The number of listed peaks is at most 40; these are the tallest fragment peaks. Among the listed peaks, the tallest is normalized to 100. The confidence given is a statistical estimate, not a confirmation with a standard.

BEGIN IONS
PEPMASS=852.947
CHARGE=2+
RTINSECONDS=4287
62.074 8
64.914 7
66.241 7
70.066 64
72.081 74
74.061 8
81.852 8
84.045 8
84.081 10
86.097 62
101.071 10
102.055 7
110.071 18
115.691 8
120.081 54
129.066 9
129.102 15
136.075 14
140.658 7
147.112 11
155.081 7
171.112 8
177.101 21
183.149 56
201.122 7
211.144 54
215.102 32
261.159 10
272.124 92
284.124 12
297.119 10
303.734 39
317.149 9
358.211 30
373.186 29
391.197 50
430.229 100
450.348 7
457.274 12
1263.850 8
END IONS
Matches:
1) VDGFPLFVTDALPGEK: 90%
Elemental formula: C80H121N17O24 | Share of listed intensity explained: 71% | Bonds covered: 4 of 15 | Order not shown by the fragments: V1-D2, F4-L12, P13-E15
Ions assigned:
147.11	y1 +K
430.23	y4 +PGE
215.10	b2 +VD
272.12	b3 +G
129.10	y1-H2O
155.08	internal-PG
183.15	internal-PL-CO
201.12	internal-VT
211.14	internal-PL
261.16	internal-LF
284.12	internal-PGE
358.21	internal-FPL
70.07	imm. P
72.08	imm. V
74.06	imm. T
84.05	imm. E-H2O
84.08	imm. K-NH3
86.10	imm. L/I
102.06	imm. E
120.08	imm. F

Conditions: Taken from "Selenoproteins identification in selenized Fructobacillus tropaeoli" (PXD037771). The sample material stems from Fructobacillus tropaeoli. Conditions of this sample: strain: CRL 2034; material: cell-free extract; medium: MRSf; time: 24 h growth; extract: size-exclusion chromatography selenium peak fraction, trypsin digest. Proteins were proteolysed with trypsin. The instrument was Q Exactive HF, and the fragmentation method was HCD.